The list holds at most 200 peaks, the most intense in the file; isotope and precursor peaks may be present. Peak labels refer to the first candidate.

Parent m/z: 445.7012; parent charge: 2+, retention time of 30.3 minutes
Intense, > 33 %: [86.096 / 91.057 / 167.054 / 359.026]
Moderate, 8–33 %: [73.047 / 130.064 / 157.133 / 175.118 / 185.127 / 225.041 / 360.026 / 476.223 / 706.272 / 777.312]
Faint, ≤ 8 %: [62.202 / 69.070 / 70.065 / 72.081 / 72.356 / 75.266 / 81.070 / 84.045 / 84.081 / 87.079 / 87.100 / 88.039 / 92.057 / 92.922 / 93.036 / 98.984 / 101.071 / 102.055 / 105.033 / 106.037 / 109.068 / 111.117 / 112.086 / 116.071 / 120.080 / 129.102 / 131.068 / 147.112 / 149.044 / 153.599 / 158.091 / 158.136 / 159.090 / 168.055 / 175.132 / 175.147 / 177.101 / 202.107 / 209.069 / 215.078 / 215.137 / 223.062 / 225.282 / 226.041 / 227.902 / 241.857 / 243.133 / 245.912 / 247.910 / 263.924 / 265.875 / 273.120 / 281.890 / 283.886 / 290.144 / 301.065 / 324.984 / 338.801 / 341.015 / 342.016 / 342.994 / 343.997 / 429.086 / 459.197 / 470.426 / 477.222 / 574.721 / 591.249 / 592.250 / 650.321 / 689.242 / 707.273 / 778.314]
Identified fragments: 86.096 (Imm-L/I) | 87.100 (Imm-L/I isotope) | 88.039 (Imm-D) | 112.086 (Imm-R-NH3) | 157.133 (a2) | 158.091 (y1-NH3) | 158.136 (a2 isotope) | 159.090 (Imm-W) | 175.118 (y1) | 185.127 (b2) | 273.120 (y2-NH3) | 290.144 (y2) | 459.197 (y3-NH3) | 476.223 (y3) | 477.222 (y3 isotope) | 591.249 (y4) | 592.250 (y4 isotope) | 689.242 (y5-NH3) | 706.272 (y5) | 707.273 (y5 isotope) | 777.312 (y6) | 778.314 (y6 isotope)
Sequence: LADDWDR
Chance of being right: 99%
PTMs: none
Elemental formula: C38H55N11O14
Precursor error: -5.8 ppm
Explained intensity: 41%
Backbone bonds with an ion: 6 of 6
Species: Nitrospira moscoviensis

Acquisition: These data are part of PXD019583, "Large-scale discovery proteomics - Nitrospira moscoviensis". Origin (species): Nitrospira moscoviensis. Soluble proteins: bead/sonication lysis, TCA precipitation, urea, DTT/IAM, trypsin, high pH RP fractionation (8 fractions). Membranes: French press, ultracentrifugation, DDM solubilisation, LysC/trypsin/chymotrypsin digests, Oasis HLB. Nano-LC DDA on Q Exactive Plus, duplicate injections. Conditions of this sample: run type: fraction series; strain: M-1; genome: NZ_CP011801.1; material: cells; medium: NOB mineral salts medium with nitrite; setting: membrane bioreactor, steady state; extract: soluble protein fraction, high pH reversed-phase fractionated; fraction: high pH fraction 1. The proteins were cleaved with trypsin.